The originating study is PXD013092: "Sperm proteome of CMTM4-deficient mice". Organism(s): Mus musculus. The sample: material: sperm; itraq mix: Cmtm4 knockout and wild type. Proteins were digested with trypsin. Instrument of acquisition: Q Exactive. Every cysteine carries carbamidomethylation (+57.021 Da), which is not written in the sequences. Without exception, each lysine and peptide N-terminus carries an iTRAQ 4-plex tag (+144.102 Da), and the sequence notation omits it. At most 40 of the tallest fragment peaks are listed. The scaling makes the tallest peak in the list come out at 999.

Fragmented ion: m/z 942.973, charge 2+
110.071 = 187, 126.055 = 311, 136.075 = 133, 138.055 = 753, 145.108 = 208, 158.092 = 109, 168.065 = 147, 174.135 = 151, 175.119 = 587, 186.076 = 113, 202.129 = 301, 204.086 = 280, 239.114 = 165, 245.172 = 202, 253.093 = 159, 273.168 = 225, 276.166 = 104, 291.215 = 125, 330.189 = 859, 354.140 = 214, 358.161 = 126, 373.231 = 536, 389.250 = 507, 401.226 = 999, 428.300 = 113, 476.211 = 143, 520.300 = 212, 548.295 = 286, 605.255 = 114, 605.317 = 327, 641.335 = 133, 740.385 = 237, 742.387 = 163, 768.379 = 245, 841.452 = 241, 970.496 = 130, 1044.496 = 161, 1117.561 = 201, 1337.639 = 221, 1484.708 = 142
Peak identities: immonium H = 110.071, immonium Y = 136.075, intact tag = 145.108, y1-NH3 = 158.092, a1 = 174.135, y1 = 175.119, b1 = 202.129, int(TH) = 239.114, a2 = 245.172, int(HD) = 253.093, b2 = 273.168, y2 = 276.166, b3 = 330.189, int(THD) = 354.140, a4 = 373.231, y3 = 389.250, b4 = 401.226, a5 = 520.300, b5 = 548.295, b6 = 605.317, y5 = 641.335, a7 = 740.385, y6 = 742.387, b7 = 768.379, y7 = 841.452, y8 = 970.496, b9 = 1044.496, y9 = 1117.561, y11 = 1337.639, y12 = 1484.708
Top candidate: GAGAFGYFEVTHDITR
Assignment confidence: 0.99
Also possible: none found
Mods: only the fixed ones
Intensity explained: 79%
Bonds covered: 14 of 15
Neutral mass: 1883.931 Da